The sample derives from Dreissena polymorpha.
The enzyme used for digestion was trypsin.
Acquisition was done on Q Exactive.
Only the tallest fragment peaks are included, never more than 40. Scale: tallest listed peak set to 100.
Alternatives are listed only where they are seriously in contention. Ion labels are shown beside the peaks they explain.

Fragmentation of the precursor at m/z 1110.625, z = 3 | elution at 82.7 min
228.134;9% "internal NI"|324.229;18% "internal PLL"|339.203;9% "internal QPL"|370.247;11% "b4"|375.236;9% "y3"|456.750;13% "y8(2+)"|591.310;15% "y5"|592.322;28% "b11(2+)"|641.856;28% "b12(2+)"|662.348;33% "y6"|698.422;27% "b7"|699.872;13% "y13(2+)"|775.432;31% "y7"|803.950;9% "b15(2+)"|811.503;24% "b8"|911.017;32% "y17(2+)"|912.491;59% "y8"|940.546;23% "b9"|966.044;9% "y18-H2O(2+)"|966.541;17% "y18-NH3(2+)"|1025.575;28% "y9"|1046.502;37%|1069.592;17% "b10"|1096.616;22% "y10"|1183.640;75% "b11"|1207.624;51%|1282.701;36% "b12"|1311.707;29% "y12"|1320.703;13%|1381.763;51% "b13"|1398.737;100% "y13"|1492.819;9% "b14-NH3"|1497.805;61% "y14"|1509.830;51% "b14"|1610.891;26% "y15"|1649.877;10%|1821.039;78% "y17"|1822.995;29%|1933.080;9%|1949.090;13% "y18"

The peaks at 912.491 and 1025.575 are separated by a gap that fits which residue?
A residue mass of 113.084, that of leucine or isoleucine (L/I), matches the observed gap of 113.084.

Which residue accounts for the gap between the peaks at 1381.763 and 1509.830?
That is a gap of 128.067, so it matches glutamine (Q) (residue mass 128.059).

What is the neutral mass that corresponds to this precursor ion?
Multiplying (m/z − 1.00728) by 3 gives a neutral mass of 3328.853 Da.

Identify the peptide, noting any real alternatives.
KGAITNILEENVVQPLLVSQSAIHLASETVR 0.99

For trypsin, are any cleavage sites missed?
1, namely after K1.

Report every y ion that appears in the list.
y3, y5, y6, y7, y8, y9, y10, y12, y13, y14, y15, y17 and y18.

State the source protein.
T-complex protein 1 subunit delta (DPMN_101754, A0A9D4LKH8), residues 593 to 623.

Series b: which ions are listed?
b4, b7, b8, b9, b10, b11, b12, b13, b14 and b15.